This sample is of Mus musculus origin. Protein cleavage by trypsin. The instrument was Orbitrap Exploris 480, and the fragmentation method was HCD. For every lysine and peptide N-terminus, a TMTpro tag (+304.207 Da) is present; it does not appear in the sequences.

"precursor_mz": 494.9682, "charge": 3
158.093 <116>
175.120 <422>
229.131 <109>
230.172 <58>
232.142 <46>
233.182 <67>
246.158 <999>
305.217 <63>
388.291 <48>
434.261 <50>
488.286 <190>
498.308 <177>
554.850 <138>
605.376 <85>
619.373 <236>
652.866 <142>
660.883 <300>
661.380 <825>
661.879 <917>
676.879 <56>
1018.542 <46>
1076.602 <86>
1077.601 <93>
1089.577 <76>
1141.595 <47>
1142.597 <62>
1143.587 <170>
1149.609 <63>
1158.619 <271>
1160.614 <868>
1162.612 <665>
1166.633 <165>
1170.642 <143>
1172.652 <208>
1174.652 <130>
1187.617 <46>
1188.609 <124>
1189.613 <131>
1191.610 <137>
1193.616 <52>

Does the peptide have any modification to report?
None.

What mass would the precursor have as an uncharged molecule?
The value is 1481.883 Da, the product of (m/z − 1.00728) and 3.

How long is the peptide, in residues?
It has 7 residues.

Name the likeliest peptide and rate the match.
EKELEAR
Certainty: confident, 99%

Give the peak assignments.
158.093 [y1-NH3+], 175.120 [y1+], 229.131 [y2-NH3+], 246.158 [y2+], 305.217 [intact tag], 434.261 [b1+], 488.286 [y4+], 498.308 [b3++], 554.850 [b4++], 619.373 [b5++]

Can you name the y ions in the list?
y1, y2 and y4.